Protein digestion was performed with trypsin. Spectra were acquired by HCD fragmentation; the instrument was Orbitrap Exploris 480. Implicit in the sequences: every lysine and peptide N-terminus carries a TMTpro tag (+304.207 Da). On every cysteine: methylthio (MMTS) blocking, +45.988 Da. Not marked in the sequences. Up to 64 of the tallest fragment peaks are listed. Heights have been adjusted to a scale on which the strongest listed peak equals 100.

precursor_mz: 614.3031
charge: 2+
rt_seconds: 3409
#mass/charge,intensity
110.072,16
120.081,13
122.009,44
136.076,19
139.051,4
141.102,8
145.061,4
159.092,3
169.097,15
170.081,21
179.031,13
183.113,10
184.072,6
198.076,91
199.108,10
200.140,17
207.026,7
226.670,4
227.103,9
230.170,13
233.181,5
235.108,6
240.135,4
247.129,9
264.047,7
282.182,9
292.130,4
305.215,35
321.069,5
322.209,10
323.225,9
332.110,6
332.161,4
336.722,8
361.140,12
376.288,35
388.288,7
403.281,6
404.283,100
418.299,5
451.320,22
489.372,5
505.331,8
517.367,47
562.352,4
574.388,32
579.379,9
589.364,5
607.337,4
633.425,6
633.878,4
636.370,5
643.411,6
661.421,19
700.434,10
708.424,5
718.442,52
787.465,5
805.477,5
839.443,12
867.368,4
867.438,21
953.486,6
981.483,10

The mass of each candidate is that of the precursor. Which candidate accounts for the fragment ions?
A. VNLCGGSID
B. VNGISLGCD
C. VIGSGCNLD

Pick C, VIGSGCNLD.

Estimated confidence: 0.99
Interpreted peaks: y2 (247.129), tag ion (305.215), int. GCN (321.069), a1 (376.288), b1 (404.283), a2 (489.372), b2 (517.367), b3 (574.388), a4 (633.425), b4-H2O (643.411), b4 (661.421), b5-H2O (700.434), b5 (718.442), a6 (839.443), b6 (867.438), a7 (953.486), b7 (981.483)